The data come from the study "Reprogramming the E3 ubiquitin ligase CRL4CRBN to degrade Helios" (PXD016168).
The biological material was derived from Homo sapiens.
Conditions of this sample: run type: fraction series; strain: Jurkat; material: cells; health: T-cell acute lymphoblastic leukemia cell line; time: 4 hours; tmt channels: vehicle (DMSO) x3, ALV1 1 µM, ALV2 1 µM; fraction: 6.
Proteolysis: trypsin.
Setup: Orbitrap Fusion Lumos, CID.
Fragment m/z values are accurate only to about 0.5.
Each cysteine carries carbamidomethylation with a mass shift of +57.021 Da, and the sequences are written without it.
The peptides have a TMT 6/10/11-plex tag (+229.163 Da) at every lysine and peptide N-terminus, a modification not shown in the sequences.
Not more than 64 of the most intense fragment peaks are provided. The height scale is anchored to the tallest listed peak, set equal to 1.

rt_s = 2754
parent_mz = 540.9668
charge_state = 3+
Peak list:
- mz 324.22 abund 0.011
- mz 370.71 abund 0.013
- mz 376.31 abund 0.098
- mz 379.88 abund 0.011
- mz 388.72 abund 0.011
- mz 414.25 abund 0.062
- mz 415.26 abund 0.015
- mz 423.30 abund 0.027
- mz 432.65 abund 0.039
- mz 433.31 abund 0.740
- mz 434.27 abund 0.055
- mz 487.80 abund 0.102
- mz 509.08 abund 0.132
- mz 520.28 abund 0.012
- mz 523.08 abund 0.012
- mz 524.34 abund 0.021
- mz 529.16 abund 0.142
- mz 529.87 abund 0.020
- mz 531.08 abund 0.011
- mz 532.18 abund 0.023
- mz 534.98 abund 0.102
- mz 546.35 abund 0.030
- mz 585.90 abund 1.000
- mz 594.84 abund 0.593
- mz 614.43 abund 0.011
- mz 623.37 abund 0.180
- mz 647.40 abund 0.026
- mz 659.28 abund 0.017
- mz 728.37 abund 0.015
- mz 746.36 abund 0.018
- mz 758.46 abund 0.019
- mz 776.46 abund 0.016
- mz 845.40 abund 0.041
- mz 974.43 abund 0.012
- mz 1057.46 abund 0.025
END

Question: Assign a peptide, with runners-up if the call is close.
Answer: DDAQSVETLGK
Confidence in the match: confident
Other candidates: n/a

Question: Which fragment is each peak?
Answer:
m/z 376.31: y1
m/z 414.25: b6-18^2+
m/z 423.30: b6^2+
m/z 433.31: y2
m/z 434.27: y2 M+1
m/z 487.80: b7^2+
m/z 529.16: b8-18^2+
m/z 534.98: p-18^3+
m/z 546.35: y3
m/z 585.90: b9-18^2+
m/z 594.84: b9^2+
m/z 623.37: b10^2+
m/z 647.40: y4
m/z 659.28: b4
m/z 746.36: b5
m/z 776.46: y5
m/z 845.40: b6
m/z 974.43: b7
m/z 1057.46: b8-18

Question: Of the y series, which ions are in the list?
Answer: y1, y2, y3, y4 and y5.

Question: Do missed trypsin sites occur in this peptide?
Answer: None.

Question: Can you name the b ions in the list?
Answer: b4, b5, b6, b7, b9 and b10.